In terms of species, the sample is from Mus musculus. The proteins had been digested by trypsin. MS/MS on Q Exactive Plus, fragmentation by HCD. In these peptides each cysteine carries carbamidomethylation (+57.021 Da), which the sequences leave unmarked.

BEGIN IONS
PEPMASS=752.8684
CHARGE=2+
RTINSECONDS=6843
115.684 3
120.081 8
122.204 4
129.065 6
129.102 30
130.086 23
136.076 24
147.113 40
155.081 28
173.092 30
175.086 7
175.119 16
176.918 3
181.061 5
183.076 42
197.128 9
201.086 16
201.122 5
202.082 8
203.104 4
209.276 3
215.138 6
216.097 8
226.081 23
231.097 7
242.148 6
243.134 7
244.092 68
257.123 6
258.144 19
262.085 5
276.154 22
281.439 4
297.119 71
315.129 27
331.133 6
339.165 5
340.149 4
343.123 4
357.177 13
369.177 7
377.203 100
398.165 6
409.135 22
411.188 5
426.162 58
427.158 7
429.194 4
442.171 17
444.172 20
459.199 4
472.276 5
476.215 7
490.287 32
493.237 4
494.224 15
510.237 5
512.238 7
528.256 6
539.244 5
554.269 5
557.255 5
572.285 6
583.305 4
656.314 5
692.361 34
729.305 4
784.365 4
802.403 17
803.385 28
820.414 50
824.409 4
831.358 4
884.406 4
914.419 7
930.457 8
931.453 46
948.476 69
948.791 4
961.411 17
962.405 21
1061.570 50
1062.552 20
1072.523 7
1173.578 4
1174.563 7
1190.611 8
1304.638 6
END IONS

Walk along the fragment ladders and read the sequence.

From precursor m/z 752.8684 and charge 2+, the neutral mass comes to 1503.722 Da.

Starting from water plus a proton (19.018), the y series reads from the C-terminus:
y1 147.113: +128.095 = K
y2 276.154: +129.041 = E
y3 377.203: +101.049 = T
y4 490.287: +113.084 = L/I
y ion 692.361: +202.074 = maybe A + M, or D + S; order not shown
y ion 820.414: +128.053 = Q
y ion 948.476: +128.062 = Q
y ion 1061.570: +113.094 = L/I
y ion 1190.611: +129.041 = E
y ion 1304.638: +114.027 = N
Interval from the last y ion to the full peptide (MH+): 200.09 = maybe A + E; order not shown

Reading the b ions from the N-terminus, with a proton (1.007) as the start:
b2 201.086: +200.079 = maybe A + E; order not shown
b3 315.129: +114.043 = N
b4 444.172: +129.043 = E
b5 557.255: +113.083 = L/I

Reading, N- to C-terminus: {200.079}NELQQ{202.074}LTEK (unresolved stretches are given as masses). L is written for L/I.

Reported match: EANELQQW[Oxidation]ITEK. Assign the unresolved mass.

Gap 200.079 -> EA (200.080)
Gap 202.074 -> W[Oxidation] (202.074)
The whole peptide comes to 1503.721 Da, against 1503.722 measured.

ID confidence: 0.90
Interpreted peaks: {"y3": 377.20, "b3-H2O": 297.12, "y7": 948.48, "internal-NE": 244.09, "b4-H2O": 426.16, "y8": 1061.57, "y6": 820.41, "y7-NH3": 931.45, "b2-H2O": 183.08, "y1": 147.11, "y5": 692.36, "y4": 490.29, "y1-H2O": 129.10, "a2": 173.09, "y6-NH3": 803.39, "b3": 315.13, "internal-NE-H2O": 226.08, "y1-NH3": 130.09, "y2": 276.15, "b4": 444.17, "y2-H2O": 258.14, "y6-H2O": 802.40, "b2": 201.09, "internal-NEL": 357.18, "internal-IT-H2O": 197.13, "y7-H2O": 930.46, "y9": 1190.61, "internal-NE-CO": 216.10, "internal-EL": 243.13, "internal-TE": 231.10, "internal-LQ": 242.15, "internal-QQ": 257.12, "y10": 1304.64, "internal-LQQW[Oxidation]": 572.29, "internal-IT": 215.14, "b5": 557.26, "b5-H2O": 539.24, "internal-NEL-H2O": 339.17, "y4-H2O": 472.28, "internal-TE-CO": 203.10, "y9-NH3": 1173.58, "internal-QQW[Oxidation]": 459.20}